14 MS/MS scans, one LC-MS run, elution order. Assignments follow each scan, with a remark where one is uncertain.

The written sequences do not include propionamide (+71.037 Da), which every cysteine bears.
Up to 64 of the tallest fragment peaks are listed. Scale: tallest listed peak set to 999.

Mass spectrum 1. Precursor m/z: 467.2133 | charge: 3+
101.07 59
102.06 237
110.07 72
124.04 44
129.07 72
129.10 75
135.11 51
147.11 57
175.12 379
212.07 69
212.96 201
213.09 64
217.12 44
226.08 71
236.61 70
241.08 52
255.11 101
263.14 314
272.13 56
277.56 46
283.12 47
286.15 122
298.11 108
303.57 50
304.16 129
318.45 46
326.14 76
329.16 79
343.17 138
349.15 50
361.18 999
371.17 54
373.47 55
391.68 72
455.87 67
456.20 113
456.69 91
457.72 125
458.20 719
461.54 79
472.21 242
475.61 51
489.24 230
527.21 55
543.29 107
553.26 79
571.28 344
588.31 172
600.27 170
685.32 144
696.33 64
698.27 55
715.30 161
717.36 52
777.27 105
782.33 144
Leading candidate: DRGELNN[Ammonia-loss]EQGER
Estimated confidence: 75%
Precursor neutral mass: 1398.618 Da
Fragment matches:
y1: 175.12
y2: 304.16
y3: 361.18
y4: 489.24
y6: 715.30
b2: 272.13
b3: 329.16
b4: 458.20
b5: 571.28
b5(2+): 286.15
b6: 685.32
b6(2+): 343.17
b7: 782.33
b7(2+): 391.68
b8(2+): 456.20
y4-17: 472.21
y4-17(2+): 236.61
y5-18: 600.27
y6-17: 698.27
y6-18(2+): 349.15
b2-17: 255.11
b5-18: 553.26
a5: 543.29
precursor-17(3+): 461.54
internal-NN[Ammonia-loss]: 212.07
immonium Q: 101.07
immonium E: 102.06

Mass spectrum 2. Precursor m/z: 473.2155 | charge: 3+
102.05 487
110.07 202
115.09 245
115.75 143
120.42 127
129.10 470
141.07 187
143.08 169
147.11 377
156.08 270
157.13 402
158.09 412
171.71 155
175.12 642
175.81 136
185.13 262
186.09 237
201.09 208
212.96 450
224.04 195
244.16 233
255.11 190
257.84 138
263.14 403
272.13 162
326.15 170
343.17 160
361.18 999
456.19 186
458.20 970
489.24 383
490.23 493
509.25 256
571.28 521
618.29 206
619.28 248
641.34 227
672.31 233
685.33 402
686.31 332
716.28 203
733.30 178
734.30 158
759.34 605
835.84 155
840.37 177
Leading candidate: DRGELNNEQ[Deamidated]GER
Estimated confidence: 65%
Runners-up: DRGELNN[Deamidated]EQGER, probability 25%; DRGELN[Deamidated]NEQGER, probability 5%
The peaks do not settle the modification site.
From protein: Sodium/potassium-transporting ATPase subunit beta (ATP1B1, G3MWR4); Species: Bos taurus; Precursor neutral mass: 1416.625 Da
Fragment matches (top candidate):
y1: 175.12
y3: 361.18
y4: 490.23
y5: 619.28
y6: 733.30
b2: 272.13
b4: 458.20
b5: 571.28
b6: 685.33
b6(2+): 343.17
y1-17: 158.09
y6-17: 716.28
b2-17: 255.11
b3-18(2+): 156.08
b8-17(2+): 456.19
immonium E: 102.05

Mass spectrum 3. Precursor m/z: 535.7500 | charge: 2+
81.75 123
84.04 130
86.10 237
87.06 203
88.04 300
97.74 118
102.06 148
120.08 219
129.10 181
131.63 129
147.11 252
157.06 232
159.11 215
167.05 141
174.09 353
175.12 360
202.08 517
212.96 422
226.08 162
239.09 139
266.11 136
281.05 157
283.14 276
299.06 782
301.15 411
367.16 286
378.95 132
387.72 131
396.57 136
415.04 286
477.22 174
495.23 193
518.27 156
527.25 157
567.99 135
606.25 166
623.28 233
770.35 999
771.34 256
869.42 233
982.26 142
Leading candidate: NSVFQQGM[Dioxidation]K
Estimated confidence: 90%
Chemical formula: C44H71N13O16S; Calculated mass: 1069.4862 Da; Mass error: -0.7 ppm; Precursor neutral mass: 1069.485 Da
Fragment matches:
y1: 147.11
y3: 367.16
y5: 623.28
y6: 770.35
y7: 869.42
b2: 202.08
b3: 301.15
y1-18: 129.10
y5-17: 606.25
b3-18: 283.14
a1: 87.06
a2: 174.09
immonium Q-17: 84.04
immonium F: 120.08

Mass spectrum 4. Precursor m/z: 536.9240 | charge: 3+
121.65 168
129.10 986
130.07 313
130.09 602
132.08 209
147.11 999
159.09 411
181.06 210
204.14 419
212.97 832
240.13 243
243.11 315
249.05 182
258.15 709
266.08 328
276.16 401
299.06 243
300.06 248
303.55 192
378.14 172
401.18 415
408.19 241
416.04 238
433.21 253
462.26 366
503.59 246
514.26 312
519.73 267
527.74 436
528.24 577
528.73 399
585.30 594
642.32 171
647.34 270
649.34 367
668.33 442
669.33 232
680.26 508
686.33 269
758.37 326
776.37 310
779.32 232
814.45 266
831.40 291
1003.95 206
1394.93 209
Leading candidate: RDEIATM[Oxidation]ETINN[Deamidated]GK
Estimated confidence: 95%
Chemical formula: C64H109N19O27S; Calculated mass: 1607.7461 Da; Mass error: +2.5 ppm; From protein: 4-trimethylaminobutyraldehyde dehydrogenase (ALDH9A1, Q2KJH9); Species: Bos taurus; Precursor neutral mass: 1607.750 Da
Fragment matches:
y1: 147.11
y2: 204.14
y4: 433.21
y6: 647.34
y7: 776.37
y12(2+): 669.33
b3: 401.18
b4: 514.26
b5: 585.30
y1-18: 129.10
y1-17: 130.09
y7-18: 758.37
b6-18: 668.33
b7-18(2+): 408.19

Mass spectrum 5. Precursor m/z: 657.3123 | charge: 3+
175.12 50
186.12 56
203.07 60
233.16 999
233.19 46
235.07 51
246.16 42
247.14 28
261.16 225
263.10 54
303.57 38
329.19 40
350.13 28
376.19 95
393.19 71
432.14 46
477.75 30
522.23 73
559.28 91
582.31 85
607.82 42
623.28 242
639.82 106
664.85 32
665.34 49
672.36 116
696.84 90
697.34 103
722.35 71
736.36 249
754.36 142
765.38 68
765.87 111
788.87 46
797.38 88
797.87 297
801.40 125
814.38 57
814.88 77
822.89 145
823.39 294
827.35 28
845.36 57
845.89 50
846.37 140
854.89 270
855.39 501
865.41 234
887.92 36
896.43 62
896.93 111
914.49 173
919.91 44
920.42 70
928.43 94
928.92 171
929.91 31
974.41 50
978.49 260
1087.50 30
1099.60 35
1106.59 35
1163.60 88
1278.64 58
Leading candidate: LFDSN[Deamidated]NDGKLELTEM[Oxidation]AR
Estimated confidence: 70%
Runners-up: LFDSNN[Deamidated]DGKLELTEM[Oxidation]AR, probability 25%
The peaks do not settle the modification site.
From protein: Calbindin (CALB1, P04467); Species: Bos taurus; Precursor neutral mass: 1968.915 Da
Fragment matches (top candidate):
y1: 175.12
y2: 246.16
y3: 393.19
y4: 522.23
y5: 623.28
y6: 736.36
y7: 865.41
y8: 978.49
y9: 1106.59
y10: 1163.60
y10(2+): 582.31
y11: 1278.64
y11(2+): 639.82
y12(2+): 696.84
y13(2+): 754.36
y14(2+): 797.87
y15(2+): 855.39
y16(2+): 928.92
b2: 261.16
b3: 376.19
y3-64: 329.19
y5-64: 559.28
y7-64: 801.40
y8-64: 914.49
y11-64(2+): 607.82
y13-64(2+): 722.35
y14-64(2+): 765.87
y14-18(2+): 788.87
y15-64(2+): 823.39
y15-18(2+): 846.37
y16-18(2+): 919.91
y16-17(2+): 920.42
b9-18: 974.41
b10-18: 1087.50
a2: 233.16
internal-GK: 186.12
internal-DS: 203.07
internal-FD: 263.10
internal-FDS: 350.13
internal-DSN[Deamidated]N: 432.14
y12(2+) isotope: 697.34

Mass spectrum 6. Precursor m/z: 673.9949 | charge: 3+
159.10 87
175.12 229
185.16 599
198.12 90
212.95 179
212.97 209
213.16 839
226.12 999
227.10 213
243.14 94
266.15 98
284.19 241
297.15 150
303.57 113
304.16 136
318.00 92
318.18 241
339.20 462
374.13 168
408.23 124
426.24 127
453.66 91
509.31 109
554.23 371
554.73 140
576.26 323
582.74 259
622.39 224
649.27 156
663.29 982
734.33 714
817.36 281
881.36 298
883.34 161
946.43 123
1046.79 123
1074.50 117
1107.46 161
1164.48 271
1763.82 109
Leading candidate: VLAPQISFGPEM[Oxidation]ASEEE[Methyl]R
Estimated confidence: 40%
Runners-up: VLAPQISFGPEM[Oxidation]ASEE[Methyl]ER, probability 25%; VLAPQISFGPEM[Oxidation]ASE[Methyl]EER, probability 25%
The peaks do not settle the modification site.
From protein: Ribosyldihydronicotinamide dehydrogenase [quinone] (NQO2, Q3SZT2); Species: Bos taurus; Precursor neutral mass: 2018.963 Da
Fragment matches (top candidate):
y1: 175.12
y2: 318.18
y4: 576.26
y5: 663.29
y6: 734.33
y7: 881.36
y9: 1107.46
y9(2+): 554.23
y10: 1164.48
y10(2+): 582.74
b2: 213.16
b3: 284.19
b5: 509.31
b6: 622.39
y7-64: 817.36
a2: 185.16
internal-PQ-28: 198.12
internal-PQ: 226.12
internal-PE: 227.10
internal-APQ: 297.15
internal-PQI: 339.20
internal-PEM[Oxidation]: 374.13
internal-PQIS: 426.24

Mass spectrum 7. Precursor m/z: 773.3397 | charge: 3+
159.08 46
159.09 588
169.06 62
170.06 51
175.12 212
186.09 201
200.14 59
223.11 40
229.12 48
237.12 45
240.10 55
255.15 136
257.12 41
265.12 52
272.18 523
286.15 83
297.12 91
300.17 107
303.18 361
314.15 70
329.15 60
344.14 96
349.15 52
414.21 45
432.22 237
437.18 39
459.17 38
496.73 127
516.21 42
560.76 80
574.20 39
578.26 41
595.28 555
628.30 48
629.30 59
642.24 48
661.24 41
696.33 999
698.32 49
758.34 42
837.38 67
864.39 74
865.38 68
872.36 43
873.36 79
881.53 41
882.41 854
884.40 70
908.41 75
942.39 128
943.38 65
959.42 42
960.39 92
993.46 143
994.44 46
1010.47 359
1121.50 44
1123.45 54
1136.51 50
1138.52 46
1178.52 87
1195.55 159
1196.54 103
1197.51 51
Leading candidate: WIN[Deamidated]DVEDSYGQQWTYEQR
Estimated confidence: 90%
Chemical formula: C103H140N26O36; Calculated mass: 2316.9924 Da; Mass error: +2.1 ppm; From protein: Sodium/potassium-transporting ATPase subunit alpha-1 (ATP1A1, Q08DA1); Species: Bos taurus; Precursor neutral mass: 2316.997 Da
Fragment matches:
y1: 175.12
y2: 303.18
y3: 432.22
y4: 595.28
y5: 696.33
y6: 882.41
y7: 1010.47
y8: 1138.52
y9: 1195.55
b2: 300.17
b5: 629.30
b6: 758.34
b7: 873.36
b8: 960.39
b9: 1123.45
y2-17: 286.15
y3-18: 414.21
y4-17: 578.26
y6-18: 864.39
y6-17: 865.38
y7-18(2+): 496.73
y8-17: 1121.50
y8-18(2+): 560.76
y9-17: 1178.52
b8-18: 942.39
b8-17: 943.38
a2: 272.18
internal-GQ: 186.09
internal-IN[Deamidated]: 229.12
internal-TY-28: 237.12
internal-QQ: 257.12
internal-TY: 265.12
internal-GQQ: 314.15
internal-IN[Deamidated]D: 344.14
internal-YGQ: 349.15
internal-N[Deamidated]DVE: 459.17
immonium W: 159.09

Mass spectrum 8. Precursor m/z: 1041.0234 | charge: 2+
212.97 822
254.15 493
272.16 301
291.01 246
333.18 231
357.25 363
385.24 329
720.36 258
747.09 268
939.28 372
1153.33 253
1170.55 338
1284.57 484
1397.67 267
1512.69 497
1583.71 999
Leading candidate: ATVLLADINDFSTVN[Ammonia-loss]DVYK
Estimated confidence: 35%
Precursor neutral mass: 2080.032 Da
Fragment matches:
y6: 720.36
y10: 1170.55
y11: 1284.57
y12: 1397.67
y13: 1512.69
y14: 1583.71
b3: 272.16
b4: 385.24
b3-18: 254.15
a4: 357.25

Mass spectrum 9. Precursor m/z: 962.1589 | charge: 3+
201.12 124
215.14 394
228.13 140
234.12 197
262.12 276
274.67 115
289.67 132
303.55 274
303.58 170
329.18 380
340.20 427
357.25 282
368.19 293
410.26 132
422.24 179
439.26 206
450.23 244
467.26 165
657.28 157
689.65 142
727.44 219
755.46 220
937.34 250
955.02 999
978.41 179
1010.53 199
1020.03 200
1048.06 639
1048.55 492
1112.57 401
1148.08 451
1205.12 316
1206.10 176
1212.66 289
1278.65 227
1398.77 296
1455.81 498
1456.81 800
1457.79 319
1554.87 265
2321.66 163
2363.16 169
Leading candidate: TLNFNAEGEPELLMLANW[Dioxidation]RPAQPLK
Estimated confidence: 30%
Precursor neutral mass: 2883.455 Da
Fragment matches:
y3: 357.25
y10: 1212.66
y16(2+): 955.02
y18(2+): 1048.06
y19(2+): 1112.57
y20(2+): 1148.08
y21(2+): 1205.12
y22(2+): 1278.65
b2: 215.14
b3: 329.18
y8-17: 1010.53

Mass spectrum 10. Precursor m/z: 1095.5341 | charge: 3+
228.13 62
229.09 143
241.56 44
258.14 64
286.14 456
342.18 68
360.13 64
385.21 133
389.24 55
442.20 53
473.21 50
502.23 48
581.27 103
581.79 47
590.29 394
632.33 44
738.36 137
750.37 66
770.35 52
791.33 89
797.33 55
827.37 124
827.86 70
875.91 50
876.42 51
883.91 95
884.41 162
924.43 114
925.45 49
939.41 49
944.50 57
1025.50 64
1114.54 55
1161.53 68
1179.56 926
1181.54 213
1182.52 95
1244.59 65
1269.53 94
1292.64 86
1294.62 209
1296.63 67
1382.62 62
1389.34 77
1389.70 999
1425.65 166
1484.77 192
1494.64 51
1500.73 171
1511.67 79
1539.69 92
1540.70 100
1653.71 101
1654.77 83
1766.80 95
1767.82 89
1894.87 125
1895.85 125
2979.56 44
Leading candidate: DVAVSFYHFDLMNNLQPLPGTWGEYLEK selected as M+1
Estimated confidence: 99%
Chemical formula: C153H219N35O44S; Calculated mass: 3282.5696 Da; From protein: Sulfotransferase 1B1 (SULT1B1, Q3T0Y3); Species: Bos taurus; Precursor neutral mass: 3283.580 Da (M+1 peak)
Fragment matches:
y3: 389.24
y6: 738.36
y7: 924.43
y8: 1025.50
y10: 1179.56
y10(2+): 590.29
y11: 1292.64
y12: 1389.70
b3: 286.14
b4: 385.21
b10: 1181.54
b11: 1294.62
b12: 1425.65
b13: 1539.69
b13(2+): 770.35
b14: 1653.71
b14(2+): 827.37
b15: 1766.80
b15(2+): 883.91
b16: 1894.87
y10-18(2+): 581.27
y13-17: 1500.73
y13-18(2+): 750.37
b16-17(2+): 939.41
a3: 258.14
internal-NL: 228.13
internal-NN: 229.09
internal-NNL: 342.18
internal-MNN: 360.13
b15(2+) isotope: 884.41
b13 isotope: 1540.70

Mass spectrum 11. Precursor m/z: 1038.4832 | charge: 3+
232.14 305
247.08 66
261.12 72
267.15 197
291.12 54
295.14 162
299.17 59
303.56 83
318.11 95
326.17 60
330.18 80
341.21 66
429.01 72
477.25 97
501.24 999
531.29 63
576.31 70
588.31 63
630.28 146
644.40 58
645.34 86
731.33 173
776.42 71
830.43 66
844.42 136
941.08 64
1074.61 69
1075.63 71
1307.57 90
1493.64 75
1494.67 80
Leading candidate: FFVSISLPYMTQGFWDNSM[Oxidation]LTEPGDGR selected as M+2
Estimated confidence: 85%
Chemical formula: C141H203N33O43S2; Calculated mass: 3110.4154 Da; From protein: Angiotensin-converting enzyme 2 (ACE2, Q58DD0); Species: Bos taurus; Precursor neutral mass: 3112.428 Da (M+2 peak)
Fragment matches:
y2: 232.14
y5: 501.24
y6: 630.28
y7: 731.33
y8: 844.42
y12: 1307.57
y13: 1493.64
b2: 295.14
b5-18: 576.31
b7-18: 776.42
a2: 267.15
internal-PY: 261.12

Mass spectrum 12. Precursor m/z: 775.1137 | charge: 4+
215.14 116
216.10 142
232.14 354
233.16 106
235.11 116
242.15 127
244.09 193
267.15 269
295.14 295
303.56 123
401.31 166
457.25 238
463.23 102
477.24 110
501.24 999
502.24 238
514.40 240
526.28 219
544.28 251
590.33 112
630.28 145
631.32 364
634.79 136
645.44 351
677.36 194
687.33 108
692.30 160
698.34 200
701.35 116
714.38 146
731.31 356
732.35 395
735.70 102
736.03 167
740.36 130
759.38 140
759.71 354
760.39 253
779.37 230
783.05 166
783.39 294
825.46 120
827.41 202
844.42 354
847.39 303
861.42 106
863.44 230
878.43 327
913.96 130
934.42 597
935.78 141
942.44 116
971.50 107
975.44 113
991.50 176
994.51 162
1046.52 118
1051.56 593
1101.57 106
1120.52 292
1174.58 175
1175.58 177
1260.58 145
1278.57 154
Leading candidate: FFVSISLPYMTQGFWDNSMLTEPGDGR selected as M+2
Estimated confidence: 60%
Precursor neutral mass: 3096.426 Da (M+2 peak)
Fragment matches:
y2: 232.14
y5: 501.24
y6: 630.28
y8: 844.42
y9: 975.44
b2: 295.14
b4-18: 463.23
a2: 267.15

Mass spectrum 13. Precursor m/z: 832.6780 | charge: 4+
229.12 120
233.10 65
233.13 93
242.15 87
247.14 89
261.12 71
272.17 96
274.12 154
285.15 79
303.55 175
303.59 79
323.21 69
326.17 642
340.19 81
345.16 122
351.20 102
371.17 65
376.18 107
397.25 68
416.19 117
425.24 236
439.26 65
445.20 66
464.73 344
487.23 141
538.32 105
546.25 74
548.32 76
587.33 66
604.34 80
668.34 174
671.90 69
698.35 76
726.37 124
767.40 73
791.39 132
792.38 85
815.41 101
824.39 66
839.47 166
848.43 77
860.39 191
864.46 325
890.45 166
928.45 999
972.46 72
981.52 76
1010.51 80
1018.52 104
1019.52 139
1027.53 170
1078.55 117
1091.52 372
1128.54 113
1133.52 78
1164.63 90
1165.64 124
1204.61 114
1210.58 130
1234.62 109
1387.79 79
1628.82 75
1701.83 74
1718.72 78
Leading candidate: AAMAAAQSGTPGPVFVELPLDVLYPYFM[Oxidation]VQK selected as M+1
Estimated confidence: 90%
Chemical formula: C155H236N34O43S2; Calculated mass: 3325.6767 Da; From protein: 2-hydroxyacyl-CoA lyase 2 (ILVBL, A6QQT9); Species: Bos taurus; Precursor neutral mass: 3326.683 Da (M+1 peak)
Fragment matches:
y5: 668.34
y7: 928.45
y7(2+): 464.73
y8: 1091.52
y8(2+): 546.25
y9: 1204.61
y13: 1628.82
b3: 274.12
b4: 345.16
b5: 416.19
b6: 487.23
b10: 860.39
b14: 1210.58
y6-64: 767.40
y7-64: 864.46
internal-PLD: 326.17
internal-PGPV: 351.20
internal-FVE: 376.18
internal-PLDV: 425.24
internal-VELP: 439.26
internal-PLDVL: 538.32

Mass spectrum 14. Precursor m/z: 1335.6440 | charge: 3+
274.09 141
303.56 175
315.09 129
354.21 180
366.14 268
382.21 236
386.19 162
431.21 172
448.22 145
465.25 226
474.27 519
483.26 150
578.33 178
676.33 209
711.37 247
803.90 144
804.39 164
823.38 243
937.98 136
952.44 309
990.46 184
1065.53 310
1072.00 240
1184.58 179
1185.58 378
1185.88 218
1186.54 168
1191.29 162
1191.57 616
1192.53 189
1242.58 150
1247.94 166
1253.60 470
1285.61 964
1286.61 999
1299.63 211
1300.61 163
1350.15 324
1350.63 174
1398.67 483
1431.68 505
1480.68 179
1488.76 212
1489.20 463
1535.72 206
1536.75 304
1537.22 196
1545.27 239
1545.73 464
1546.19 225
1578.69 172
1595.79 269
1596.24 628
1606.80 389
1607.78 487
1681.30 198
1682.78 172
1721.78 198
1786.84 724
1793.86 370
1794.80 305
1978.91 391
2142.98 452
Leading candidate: IMWPNGLTIDYTN[Deamidated]DLLYWADAHLGYIEFSDLEGR selected as M+2
Estimated confidence: 90%
Chemical formula: C185H264N42O56S; Calculated mass: 4001.8822 Da; From protein: Low-density lipoprotein receptor-related protein 2 (LRP2, F1N6H1); Species: Bos taurus; Precursor neutral mass: 4003.910 Da (M+2 peak)
Fragment matches:
y4: 474.27
y6: 676.33
y7: 823.38
y8: 952.44
y9: 1065.53
y11: 1285.61
y12: 1398.67
y14: 1606.80
y14(2+): 803.90
y15: 1721.78
y17: 1978.91
y20(2+): 1184.58
y22(2+): 1299.63
y23(2+): 1350.15
y24(2+): 1431.68
y25(2+): 1489.20
y26(2+): 1545.73
y27(2+): 1596.24
y29(2+): 1681.30
y31(2+): 1786.84
y31(3+): 1191.57
y32(3+): 1253.60
b3: 431.21
y25-17(2+): 1480.68
y26-17(2+): 1537.22
b11-18: 1286.61
b23-18(2+): 1350.63
internal-PNGL: 382.21
internal-PNGLT: 483.26

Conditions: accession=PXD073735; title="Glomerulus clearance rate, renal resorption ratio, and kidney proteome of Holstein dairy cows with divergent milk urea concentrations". Organism of origin: Bos taurus. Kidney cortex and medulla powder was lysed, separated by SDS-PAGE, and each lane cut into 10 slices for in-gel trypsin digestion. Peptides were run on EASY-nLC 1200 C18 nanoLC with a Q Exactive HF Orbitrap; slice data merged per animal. The sample: strain: German Holstein; material: kidney cortex and medulla; medium: total mixed ration, 15% crude protein. The peptides result from digestion with trypsin. The experiment used Q Exactive HF as its mass spectrometer.